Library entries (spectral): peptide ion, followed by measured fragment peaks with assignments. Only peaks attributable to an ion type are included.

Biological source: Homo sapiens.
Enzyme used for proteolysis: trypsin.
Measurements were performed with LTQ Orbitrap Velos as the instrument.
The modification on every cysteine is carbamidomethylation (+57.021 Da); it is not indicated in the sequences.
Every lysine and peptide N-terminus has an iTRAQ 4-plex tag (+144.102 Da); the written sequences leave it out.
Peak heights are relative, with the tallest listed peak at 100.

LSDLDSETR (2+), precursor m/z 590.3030
> 922.411 (Intensität 10) "y8"
> 720.352 (Intensität 27) "y6"
> 688.366 (Intensität 17) "b5"
> 607.269 (Intensität 7) "y5"
> 492.242 (Intensität 58) "y4"
> 460.253 (Intensität 44) "b3"
> 276.167 (Intensität 69) "y2"
> 259.140 (Intensität 18) "y2-NH3"
> 258.194 (Intensität 7) "b1"
> 230.199 (Intensität 12) "a1"
> 175.119 (Intensität 32) "y1"
> 158.093 (Intensität 15) "y1-NH3"
> 145.108 (Intensität 100) "cleaved tag"
Posterior probability: 99%

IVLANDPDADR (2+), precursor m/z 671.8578
> 573.263 (Intensität 100) "y5"
> 556.237 (Intensität 11) "y5-NH3"
> 470.346 (Intensität 15) "b3"
> 459.183 (Intensität 7) "y4-NH3"
> 442.352 (Intensität 6) "a3"
> 399.151 (Intensität 13) "internal-DPDA"
> 361.183 (Intensität 76) "y3"
> 357.262 (Intensität 31) "b2"
> 344.156 (Intensität 6) "y3-NH3"
> 284.124 (Intensität 10) "internal-PDA"
> 273.119 (Intensität 7) "y2-NH3"
> 258.194 (Intensität 52) "b1"
> 230.199 (Intensität 22) "a1"
> 213.087 (Intensität 12) "internal-DP"
> 185.092 (Intensität 4) "internal-DP-CO"
> 175.119 (Intensität 73) "y1"
> 158.092 (Intensität 10) "y1-NH3"
> 145.108 (Intensität 97) "cleaved tag"
Posterior probability: 99%

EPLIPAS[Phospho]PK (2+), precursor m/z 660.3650
> 738.465 (Intensität 9) "y6-H3PO4"
> 625.381 (Intensität 69) "y5-H3PO4"
> 597.375 (Intensität 15) "b4"
> 579.365 (Intensität 4) "b4-H2O"
> 569.380 (Intensität 13) "a4"
> 528.328 (Intensität 17) "y4-H3PO4"
> 484.290 (Intensität 97) "b3"
> 466.279 (Intensität 4) "b3-H2O"
> 457.290 (Intensität 100) "y3-H3PO4"
> 456.295 (Intensität 30) "a3"
> 388.269 (Intensität 70) "y2"
> 371.206 (Intensität 23) "b2"
> 370.256 (Intensität 3) "y2-H2O"
> 324.229 (Intensität 5) "internal-PLI"
> 291.216 (Intensität 33) "y1"
> 274.153 (Intensität 83) "b1"
> 246.158 (Intensität 59) "a1"
> 211.144 (Intensität 51) "internal-PL"
> 183.150 (Intensität 29) "internal-PL-CO"
> 145.108 (Intensität 46) "cleaved tag"
Posterior probability: 99%